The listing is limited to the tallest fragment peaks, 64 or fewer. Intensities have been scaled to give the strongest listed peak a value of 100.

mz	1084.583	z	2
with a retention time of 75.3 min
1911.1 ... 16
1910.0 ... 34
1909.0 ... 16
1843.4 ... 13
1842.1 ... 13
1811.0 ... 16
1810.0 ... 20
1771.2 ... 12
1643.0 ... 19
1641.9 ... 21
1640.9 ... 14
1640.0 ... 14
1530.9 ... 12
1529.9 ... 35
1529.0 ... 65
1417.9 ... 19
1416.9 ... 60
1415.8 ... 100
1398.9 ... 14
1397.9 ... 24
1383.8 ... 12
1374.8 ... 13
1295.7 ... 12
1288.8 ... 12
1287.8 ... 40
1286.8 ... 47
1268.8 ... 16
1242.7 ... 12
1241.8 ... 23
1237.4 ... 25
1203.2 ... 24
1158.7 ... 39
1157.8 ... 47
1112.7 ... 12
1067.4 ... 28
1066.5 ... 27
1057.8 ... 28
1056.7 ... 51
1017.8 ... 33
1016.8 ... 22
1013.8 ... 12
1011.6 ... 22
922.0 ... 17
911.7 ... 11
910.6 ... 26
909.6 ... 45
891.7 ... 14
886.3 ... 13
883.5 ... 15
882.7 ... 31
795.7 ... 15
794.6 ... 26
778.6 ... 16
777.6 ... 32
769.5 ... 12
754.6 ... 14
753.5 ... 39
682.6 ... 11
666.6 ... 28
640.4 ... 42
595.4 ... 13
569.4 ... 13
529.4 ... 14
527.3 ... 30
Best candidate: AAAIAELIEETFDQHGLVLK
Estimated confidence: very strong
Explained intensity: 73%; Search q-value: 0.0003; Precursor neutral mass: 2167.151 Da
Peak labels: y(5) (529.4) | y(6) +H (666.6) | y(7) +Q (794.6) | y(8) +D (909.6) | y(9) +F (1056.7) | y(10) +T (1157.8) | y(11) +E (1286.8) | y(12) +E (1415.8) | y(13) +I (1529.0) | y(14) +L (1641.9) | y(15) +E (1771.2) | y(15)²⁺ (886.3) | y(16) +A (1842.1) | y(18)²⁺ +AI (1013.8) | b(6) (527.3) | b(7) +L (640.4) | b(8) +I (753.5) | b(9) +E (882.7) | b(10) +E (1011.6) | b(11) +T (1112.7) | b(13) +FD (1374.8) | b(15) +QH (1640.0) | b(17) +GL (1810.0) | b(18) +V (1909.0) | y(7)-NH3 (777.6) | y(11)-H2O (1268.8) | b(12)-H2O (1241.8) | b(8) M+1 (754.6) | y(7)-NH3 M+1 (778.6) | y(7) M+1 (795.7) | b(9) M+1 (883.5) | y(8) M+1 (910.6) | y(9) M+1 (1057.8) | y(10) M+1 (1158.7) | b(12)-H2O M+1 (1242.7) | y(11) M+1 (1287.8) | y(12) M+1 (1416.9) | y(13) M+1 (1529.9) | b(15) M+1 (1640.9) | y(14) M+1 (1643.0) | b(17) M+1 (1811.0)

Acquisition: Differential ultracentrifugation (10 000 S and 100 S), protein extraction, SDS-PAGE with 10 slices per lane, in-gel trypsin digestion, C18 ZipTip cleanup, Easy-nLC II nano-HPLC with LTQ Orbitrap Velos MS/MS. Conditions of this sample: run type: fraction series; organism: Methanosaeta and Candidatus Velamenicoccus archaeovorus (enrichment culture); material: cells; medium: methanogenic medium with limonene as carbon source; fraction: gel slice 10. Proteins were subjected to digestion with trypsin. The measurements used LTQ Orbitrap Velos as the mass spectrometer and CID for fragmentation. Fragment tolerance: 0.5 m/z.